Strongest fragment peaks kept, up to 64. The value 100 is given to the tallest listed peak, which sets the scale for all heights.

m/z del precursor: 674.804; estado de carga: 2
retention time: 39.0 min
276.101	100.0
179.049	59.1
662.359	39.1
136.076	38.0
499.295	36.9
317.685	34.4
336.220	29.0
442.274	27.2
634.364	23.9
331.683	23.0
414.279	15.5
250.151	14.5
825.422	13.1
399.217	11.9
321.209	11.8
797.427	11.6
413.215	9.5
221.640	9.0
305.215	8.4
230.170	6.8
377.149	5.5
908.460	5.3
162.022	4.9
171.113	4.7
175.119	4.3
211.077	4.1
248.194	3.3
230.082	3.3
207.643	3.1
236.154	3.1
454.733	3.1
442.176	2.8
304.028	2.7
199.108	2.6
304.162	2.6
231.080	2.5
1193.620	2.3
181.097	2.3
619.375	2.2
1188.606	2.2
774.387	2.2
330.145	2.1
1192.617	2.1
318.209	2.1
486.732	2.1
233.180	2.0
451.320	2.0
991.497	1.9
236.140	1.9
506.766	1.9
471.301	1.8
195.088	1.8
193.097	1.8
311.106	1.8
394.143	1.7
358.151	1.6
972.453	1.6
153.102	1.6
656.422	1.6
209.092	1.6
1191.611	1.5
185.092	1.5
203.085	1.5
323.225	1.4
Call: [TMTpro]-HGYYM[Oxidation]TPC[Carbamidomethyl]
Probability: 99%
Modifications: a TMTpro tag on the N-terminus, oxidation on M5 and carbamidomethylation on C8; Theoretical neutral mass: 1347.5912 Da; Explained intensity: 65%; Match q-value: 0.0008; Taxon: Rattus norvegicus; Stretches of unproven order: none
Peak labels: 179.049 = y1+, 276.101 = y2+, 377.149 = y3+, 442.274 = b1+, 499.295 = b2+, 662.359 = b3+, 825.422 = b4+, 413.215 = b4++, 972.453 = b5+, 486.732 = b5++, 908.460 = b5-CH4SO+, 414.279 = a1+, 471.301 = a2+, 634.364 = a3+, 797.427 = a4+, 171.113 = internal-TP-CO, 181.097 = internal-TP-H2O, 199.108 = internal-TP, 311.106 = internal-YM[Oxidation], 136.076 = immonium Y, 305.215 = tag ion

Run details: The sample material stems from Rattus norvegicus. The digestion used trypsin. Which instrument and fragmentation? Q Exactive HF and HCD.